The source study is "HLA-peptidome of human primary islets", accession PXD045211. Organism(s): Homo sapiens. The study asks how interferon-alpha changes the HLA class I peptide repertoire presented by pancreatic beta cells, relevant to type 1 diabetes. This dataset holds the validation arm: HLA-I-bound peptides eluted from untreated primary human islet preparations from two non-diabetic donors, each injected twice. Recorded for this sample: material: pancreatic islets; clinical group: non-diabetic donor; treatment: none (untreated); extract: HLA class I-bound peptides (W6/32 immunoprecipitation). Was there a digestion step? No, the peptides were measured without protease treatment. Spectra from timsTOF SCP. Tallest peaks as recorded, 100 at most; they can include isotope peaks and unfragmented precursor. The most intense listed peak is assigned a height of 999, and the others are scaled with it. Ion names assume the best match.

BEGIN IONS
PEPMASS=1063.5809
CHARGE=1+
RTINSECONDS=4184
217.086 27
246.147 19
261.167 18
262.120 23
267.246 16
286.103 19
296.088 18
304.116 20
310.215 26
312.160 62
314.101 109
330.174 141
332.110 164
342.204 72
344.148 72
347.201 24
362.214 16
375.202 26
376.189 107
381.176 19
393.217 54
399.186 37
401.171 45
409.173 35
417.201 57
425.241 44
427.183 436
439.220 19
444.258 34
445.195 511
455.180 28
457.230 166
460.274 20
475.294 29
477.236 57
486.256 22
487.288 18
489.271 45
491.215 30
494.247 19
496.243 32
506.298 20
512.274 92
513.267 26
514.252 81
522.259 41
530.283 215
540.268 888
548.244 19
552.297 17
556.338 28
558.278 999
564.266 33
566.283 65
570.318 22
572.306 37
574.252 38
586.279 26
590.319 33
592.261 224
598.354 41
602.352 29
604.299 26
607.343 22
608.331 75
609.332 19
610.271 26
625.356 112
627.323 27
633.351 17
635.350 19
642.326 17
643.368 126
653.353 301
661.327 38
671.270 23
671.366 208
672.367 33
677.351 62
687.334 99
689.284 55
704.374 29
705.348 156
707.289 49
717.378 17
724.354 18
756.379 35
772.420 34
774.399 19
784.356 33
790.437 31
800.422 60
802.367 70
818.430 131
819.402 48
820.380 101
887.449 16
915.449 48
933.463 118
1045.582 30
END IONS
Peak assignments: 217.086: int DT, 246.147: y2, 262.120: int FN, 314.101: int DDT-18, 332.110: int DDT, 342.204: b3, 344.148: int IDD, 362.214: int TIF, 375.202: y3-18, 393.217: y3, 439.220: b4-18, 445.195: int IDDT, 457.230: b4, 477.236: int DTIF, 489.271: y4-17, 506.298: y4, 530.283: a5, 540.268: b5-18, 558.278: b5, 590.319: y5-17, 607.343: y5, 643.368: a6, 653.353: b6-18, 671.366: b6, 672.367: b6+i, 704.374: y6-18, 705.348: y6-17, 790.437: a7, 800.422: b7-18, 818.430: b7, 819.402: y7-18, 820.380: y7-17, 915.449: b8-17, 933.463: y8-17
Candidate sequences:
  IIDDTIFNL (confidence 0.99)
Mods: none
Calculated monoisotopic mass: 1062.5597 Da
Share of listed intensity explained: 61%
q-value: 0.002
Source protein: NPC intracellular cholesterol transporter 1 (NPC1, O15118)
Taxon: Homo sapiens
Neutral mass: 1062.574 Da
Residues whose order the peaks leave open: I1-D3, N8-L9